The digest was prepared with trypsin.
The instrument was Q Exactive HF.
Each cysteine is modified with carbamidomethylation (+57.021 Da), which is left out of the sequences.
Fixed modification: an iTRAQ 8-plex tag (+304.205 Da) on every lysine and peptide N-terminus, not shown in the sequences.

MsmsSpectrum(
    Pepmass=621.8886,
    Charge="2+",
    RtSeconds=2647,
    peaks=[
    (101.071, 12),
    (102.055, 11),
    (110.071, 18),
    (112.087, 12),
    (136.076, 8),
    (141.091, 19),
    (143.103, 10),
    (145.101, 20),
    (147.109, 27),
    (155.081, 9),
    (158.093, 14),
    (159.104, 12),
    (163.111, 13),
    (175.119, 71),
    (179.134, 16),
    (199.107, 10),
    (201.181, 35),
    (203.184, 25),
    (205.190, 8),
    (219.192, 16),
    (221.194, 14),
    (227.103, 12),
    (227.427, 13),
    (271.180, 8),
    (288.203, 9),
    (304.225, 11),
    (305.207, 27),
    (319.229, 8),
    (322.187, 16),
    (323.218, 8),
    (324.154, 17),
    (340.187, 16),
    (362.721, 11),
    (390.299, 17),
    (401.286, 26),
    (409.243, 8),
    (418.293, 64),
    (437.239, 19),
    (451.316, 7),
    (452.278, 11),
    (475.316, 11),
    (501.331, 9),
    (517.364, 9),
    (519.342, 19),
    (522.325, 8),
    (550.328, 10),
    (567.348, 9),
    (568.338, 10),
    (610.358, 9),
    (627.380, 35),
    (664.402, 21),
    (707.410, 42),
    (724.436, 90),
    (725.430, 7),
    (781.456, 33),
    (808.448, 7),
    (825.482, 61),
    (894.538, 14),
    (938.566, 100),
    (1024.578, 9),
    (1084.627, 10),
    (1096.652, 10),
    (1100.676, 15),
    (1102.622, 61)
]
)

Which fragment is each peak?
immonium E (102.06), immonium R-NH3 (112.09), y1-NH3+ (158.09), y1+ (175.12), y2+ (288.20), int. PPE (324.15), int. PEL (340.19), y6++ (362.72), a1+ (390.30), y3+ (401.29), b1+ (418.29), int. PPEL (437.24), b2-H2O+ (501.33), b2+ (519.34), y5-NH3+ (610.36), y5+ (627.38), y6-NH3+ (707.41), y6+ (724.44), y7-NH3+ (808.45), y7+ (825.48)

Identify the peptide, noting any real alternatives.
ITPPELLR
Posterior probability: 99%

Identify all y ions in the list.
y1, y2, y3, y5, y6 and y7.